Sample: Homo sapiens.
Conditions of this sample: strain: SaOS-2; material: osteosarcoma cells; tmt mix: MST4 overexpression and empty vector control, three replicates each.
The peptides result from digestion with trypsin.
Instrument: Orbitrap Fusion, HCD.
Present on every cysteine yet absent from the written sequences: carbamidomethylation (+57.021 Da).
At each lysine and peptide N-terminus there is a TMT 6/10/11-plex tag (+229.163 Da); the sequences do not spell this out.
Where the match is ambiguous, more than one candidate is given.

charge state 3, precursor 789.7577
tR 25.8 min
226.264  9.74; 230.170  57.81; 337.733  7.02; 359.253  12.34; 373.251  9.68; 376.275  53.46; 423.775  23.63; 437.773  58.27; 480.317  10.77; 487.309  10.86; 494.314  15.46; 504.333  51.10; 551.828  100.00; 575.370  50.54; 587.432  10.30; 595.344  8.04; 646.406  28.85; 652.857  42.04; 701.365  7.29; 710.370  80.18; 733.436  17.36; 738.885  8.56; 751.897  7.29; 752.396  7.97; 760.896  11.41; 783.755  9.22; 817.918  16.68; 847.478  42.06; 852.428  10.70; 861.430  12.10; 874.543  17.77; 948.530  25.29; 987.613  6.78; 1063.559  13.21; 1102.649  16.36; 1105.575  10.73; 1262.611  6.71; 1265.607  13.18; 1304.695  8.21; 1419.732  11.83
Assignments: y1 at 376.275 | y2 at 504.333 | y3 at 575.370 | y4 at 646.406 | y5 at 733.436 | y7 at 847.478 | y8 at 948.530 | y9 at 1063.559 | y11 at 1265.607 | b1 at 587.432 | b2++ at 337.733 | b3++ at 373.251 | b4 at 874.543 | b4++ at 437.773 | b5 at 987.613 | b5++ at 494.314 | b6 at 1102.649 | b6++ at 551.828 | b7++ at 595.344 | b8 at 1304.695 | b8++ at 652.857 | b9 at 1419.732 | b9++ at 710.370 | b10++ at 760.896 | b12++ at 817.918 | b13++ at 861.430 | y2-NH3 at 487.309 | b9-H2O++ at 701.365 | b13-H2O++ at 852.428 | p-H2O+++ at 783.755 | whole tag at 230.170
Top hit: KSAEIDSDDTGGSAAQK (high)
Modified residues: only the fixed ones
Molecular formula: C90[13C]12H170N23[15N]3O37
Precursor mass error: -0.9 ppm
Intensity explained: 89%
Bond coverage: 15 of 16
Source protein: Kinesin-1 heavy chain (KIF5B, P33176)
Neutral mass: 2366.251 Da